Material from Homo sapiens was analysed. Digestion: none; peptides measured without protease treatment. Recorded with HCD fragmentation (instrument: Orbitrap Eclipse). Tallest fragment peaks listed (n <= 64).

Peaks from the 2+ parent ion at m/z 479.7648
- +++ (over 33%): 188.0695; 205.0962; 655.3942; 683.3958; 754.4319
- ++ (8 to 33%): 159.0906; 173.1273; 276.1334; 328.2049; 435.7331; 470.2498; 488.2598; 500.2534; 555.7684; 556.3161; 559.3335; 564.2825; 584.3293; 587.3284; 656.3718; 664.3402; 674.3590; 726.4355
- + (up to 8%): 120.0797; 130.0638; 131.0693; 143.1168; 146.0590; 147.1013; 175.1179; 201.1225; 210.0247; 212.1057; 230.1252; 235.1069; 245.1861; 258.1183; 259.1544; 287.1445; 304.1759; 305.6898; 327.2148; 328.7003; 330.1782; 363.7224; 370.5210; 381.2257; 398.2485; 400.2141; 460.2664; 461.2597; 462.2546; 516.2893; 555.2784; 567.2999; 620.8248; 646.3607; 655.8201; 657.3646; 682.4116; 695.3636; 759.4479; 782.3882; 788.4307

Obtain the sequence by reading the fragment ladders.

A neutral mass of 957.515 Da follows from the precursor at m/z 479.7648 with charge 2+.

b ladder, read from the N-terminal end, beginning with a proton (1.007):
b ion 327.2148: +326.2075 = a gap that this step does not resolve
b ion 398.2485: +71.0337 = A
b ion 584.3293: +186.0808 = W
b ion 683.3958: +99.0665 = V
b ion 754.4319: +71.0361 = A
From the last b ion to the whole peptide (MH+, less water): 186.08 = W

The steps fix [326.2075 Da]AWVAW, where a mass stands for residues that they leave open.

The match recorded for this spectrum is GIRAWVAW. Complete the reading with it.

326.2075: GIR, 326.207 by calculation
Peptide mass: 957.518 Da (calculated).

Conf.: 99%
Matched peaks: 143.1168 a2, 159.0906 immonium W, 205.0962 y1, 276.1334 y2, 327.2148 b3, 381.2257 b4-NH3, 398.2485 b4, 567.2999 b5-NH3, 584.3293 b5, 683.3958 b6, 726.4355 a7, 754.4319 b7